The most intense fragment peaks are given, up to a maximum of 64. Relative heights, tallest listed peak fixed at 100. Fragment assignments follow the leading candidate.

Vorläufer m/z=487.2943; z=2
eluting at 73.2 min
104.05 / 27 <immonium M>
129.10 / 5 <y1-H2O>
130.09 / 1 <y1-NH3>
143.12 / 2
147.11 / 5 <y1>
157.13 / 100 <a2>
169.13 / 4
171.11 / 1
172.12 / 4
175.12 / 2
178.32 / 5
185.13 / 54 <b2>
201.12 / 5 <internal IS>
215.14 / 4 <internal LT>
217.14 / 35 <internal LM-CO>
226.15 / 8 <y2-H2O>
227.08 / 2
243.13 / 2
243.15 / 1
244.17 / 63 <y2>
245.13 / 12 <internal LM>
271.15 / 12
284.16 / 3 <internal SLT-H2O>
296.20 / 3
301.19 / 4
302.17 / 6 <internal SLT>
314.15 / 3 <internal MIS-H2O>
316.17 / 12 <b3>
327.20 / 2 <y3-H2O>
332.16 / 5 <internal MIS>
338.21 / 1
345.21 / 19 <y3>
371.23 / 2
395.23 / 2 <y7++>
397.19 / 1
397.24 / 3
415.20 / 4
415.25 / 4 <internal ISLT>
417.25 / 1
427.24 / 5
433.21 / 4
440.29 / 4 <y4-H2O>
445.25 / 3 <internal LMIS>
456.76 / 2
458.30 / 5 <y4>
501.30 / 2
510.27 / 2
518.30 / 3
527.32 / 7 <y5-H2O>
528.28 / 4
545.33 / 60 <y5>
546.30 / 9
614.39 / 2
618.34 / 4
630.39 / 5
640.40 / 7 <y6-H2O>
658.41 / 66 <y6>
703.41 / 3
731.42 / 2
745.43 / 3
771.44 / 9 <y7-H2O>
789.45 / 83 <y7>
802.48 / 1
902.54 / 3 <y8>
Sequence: ALMISLTPK
Probability: 0.90
Also possible: n/a
Mods: none | Molecular formula: C44H80N10O12S | Calculated mass: 972.5678 Da | Error: +6.4 ppm | Share of listed intensity explained: 85% | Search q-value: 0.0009 | Observed mass: 972.574 Da | Termini: one end was not made by the enzyme | Residues the ladder does not order: none

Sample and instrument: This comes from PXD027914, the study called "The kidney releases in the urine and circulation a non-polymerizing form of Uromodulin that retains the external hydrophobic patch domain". The sample: organism: Homo sapiens; method: Orbitrap Fusion Lumos, trypsin digest, EThcD. The protein sample was treated with trypsin for digestion. Precursor fragmentation: HCD.